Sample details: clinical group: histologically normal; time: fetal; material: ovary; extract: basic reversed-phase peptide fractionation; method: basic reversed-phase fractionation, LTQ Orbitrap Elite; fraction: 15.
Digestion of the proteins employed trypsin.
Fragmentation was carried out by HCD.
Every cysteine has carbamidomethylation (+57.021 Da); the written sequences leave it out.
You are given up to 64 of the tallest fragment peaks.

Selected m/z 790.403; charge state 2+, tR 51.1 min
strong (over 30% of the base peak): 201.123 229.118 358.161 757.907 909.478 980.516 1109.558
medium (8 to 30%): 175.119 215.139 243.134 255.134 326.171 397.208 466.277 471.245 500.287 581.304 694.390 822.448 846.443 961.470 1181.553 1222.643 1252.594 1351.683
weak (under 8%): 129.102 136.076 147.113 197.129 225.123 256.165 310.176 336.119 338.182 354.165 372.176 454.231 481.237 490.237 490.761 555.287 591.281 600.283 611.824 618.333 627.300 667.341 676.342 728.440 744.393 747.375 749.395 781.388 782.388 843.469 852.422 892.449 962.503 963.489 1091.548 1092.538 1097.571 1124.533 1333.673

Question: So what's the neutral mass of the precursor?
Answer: Computed: 1578.791 Da. Method: (m/z − 1.00728) × 2.

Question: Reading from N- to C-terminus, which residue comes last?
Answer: That is lysine (K).

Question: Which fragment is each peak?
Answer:
129.10  y1-H2O
136.08  immonium Y
147.11  y1
201.12  a2
215.14  int. IE-CO
225.12  int. IE-H2O
229.12  b2
243.13  int. IE
310.18  y2
354.17  int. ELE-H2O
358.16  b3
372.18  int. ELE
466.28  y3
471.25  b4
490.76  y8++
555.29  y9++
581.30  y4
600.28  b5
611.82  y10++
627.30  b11-NH3++
667.34  y11-H2O++
676.34  y11++
694.39  y5
781.39  parent-H2O++
822.45  y6
892.45  y7-NH3
909.48  y7
962.50  y8-H2O
963.49  y8-NH3
980.52  y8
1091.55  y9-H2O
1092.54  y9-NH3
1109.56  y9
1222.64  y10
1333.67  y11-H2O
1351.68  y11

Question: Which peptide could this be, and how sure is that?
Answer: DIELEASQLDRYK
Match confidence: 0.99